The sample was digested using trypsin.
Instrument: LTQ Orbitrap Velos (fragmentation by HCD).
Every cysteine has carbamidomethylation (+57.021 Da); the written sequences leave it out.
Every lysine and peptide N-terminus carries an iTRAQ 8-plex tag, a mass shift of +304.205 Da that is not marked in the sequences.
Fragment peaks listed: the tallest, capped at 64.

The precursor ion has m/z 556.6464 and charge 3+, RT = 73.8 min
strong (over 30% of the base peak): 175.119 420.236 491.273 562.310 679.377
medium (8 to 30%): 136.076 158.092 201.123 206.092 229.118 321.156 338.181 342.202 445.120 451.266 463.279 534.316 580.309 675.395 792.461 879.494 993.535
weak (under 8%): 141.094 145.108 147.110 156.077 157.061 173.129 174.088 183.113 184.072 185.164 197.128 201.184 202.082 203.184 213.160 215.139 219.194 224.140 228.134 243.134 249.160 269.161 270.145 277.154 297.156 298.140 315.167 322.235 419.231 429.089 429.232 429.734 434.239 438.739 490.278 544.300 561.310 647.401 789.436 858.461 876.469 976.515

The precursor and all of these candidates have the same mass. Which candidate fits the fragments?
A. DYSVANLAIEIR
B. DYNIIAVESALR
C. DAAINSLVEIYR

Result: C, DAAINSLVEIYR. A count of matched b and y ions gives 2 for A, 2 for B and 14 for C.

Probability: 0.99
Assignments: [(136.076, "imm. Y"), (158.092, "y1-NH3"), (173.129, "int. SL-CO"), (174.088, "int. NS-CO"), (175.119, "y1"), (183.113, "int. SL-H2O"), (184.072, "int. NS-H2O"), (185.164, "int. LV-CO"), (201.123, "int. SL"), (202.082, "int. NS"), (213.160, "int. LV"), (215.139, "int. EI-CO"), (228.134, "int. IN"), (229.118, "int. VE"), (243.134, "int. EI"), (249.160, "int. IY-CO"), (277.154, "int. IY"), (297.156, "int. INS-H2O"), (315.167, "int. INS"), (321.156, "y2-NH3"), (338.181, "y2"), (342.202, "int. LVE"), (420.236, "b1"), (429.232, "int. SLVE"), (434.239, "y3-NH3"), (451.266, "y3"), (463.279, "a2"), (491.273, "b2"), (534.316, "a3"), (544.300, "b3-H2O"), (562.310, "b3"), (580.309, "y4"), (647.401, "a4"), (675.395, "b4"), (679.377, "y5"), (789.436, "b5"), (792.461, "y6"), (858.461, "b6-H2O"), (876.469, "b6"), (879.494, "y7"), (976.515, "y8-NH3"), (993.535, "y8")]